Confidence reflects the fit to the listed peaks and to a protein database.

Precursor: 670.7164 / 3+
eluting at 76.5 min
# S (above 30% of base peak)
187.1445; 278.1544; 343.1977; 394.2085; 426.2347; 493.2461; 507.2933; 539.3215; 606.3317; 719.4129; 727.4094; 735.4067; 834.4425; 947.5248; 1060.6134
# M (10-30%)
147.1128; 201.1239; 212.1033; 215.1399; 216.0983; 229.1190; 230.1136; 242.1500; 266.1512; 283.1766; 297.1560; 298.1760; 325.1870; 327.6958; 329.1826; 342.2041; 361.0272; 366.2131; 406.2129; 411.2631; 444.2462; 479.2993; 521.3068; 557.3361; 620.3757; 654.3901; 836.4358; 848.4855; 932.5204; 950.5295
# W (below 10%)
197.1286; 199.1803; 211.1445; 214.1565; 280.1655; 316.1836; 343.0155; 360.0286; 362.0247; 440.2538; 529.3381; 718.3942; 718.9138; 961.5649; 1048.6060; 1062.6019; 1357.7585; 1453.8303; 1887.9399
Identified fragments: y1 at 147.11; a2 at 187.14; b2-H2O at 197.13; internal-LS at 201.12; internal-LP at 211.14; internal-QT-H2O at 212.10; internal-LQ-CO at 214.16; b2 at 215.14; internal-SQ at 216.10; internal-LD at 229.12; internal-QT at 230.11; internal-LQ at 242.15; internal-PPA at 266.15; y2 at 278.15; internal-PAQ at 297.16; b3-H2O at 325.19; internal-LSQ at 329.18; internal-LLD at 342.20; b3 at 343.20; internal-PPAQ at 394.21; y3 at 406.21; b4-H2O at 426.23; internal-QTLP at 440.25; b4 at 444.25; y4 at 493.25; internal-PPAQL at 507.29; a5 at 529.34; b5-H2O at 539.32; b5 at 557.34; y5 at 606.33; internal-PPAQLL at 620.38; b6 at 654.39; y6 at 719.41; y13++ at 727.41; y7 at 834.44; b9-H2O at 932.52; y8 at 947.52; b9 at 950.53; y9 at 1060.61; y13 at 1453.83
Suggested sequence: TLQTLPPAQLLDILSQMK (high)
Cleavages seen: 14 of 17 | Protein match: RRM domain-containing protein (FUG_LOCUS431739, A0A2H3FUP5) | Location: 142-159 | Protein's organism: Gibberella zeae | Precursor neutral mass: 2009.127 Da | Residues the ladder does not order: T1-L2, P7-Q9

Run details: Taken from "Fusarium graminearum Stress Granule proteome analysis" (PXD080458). The sample material stems from Fusarium graminearum. Sample conditions: extract: stress granule-enriched fraction. Peptides were generated by digestion with trypsin. Acquired on Q Exactive.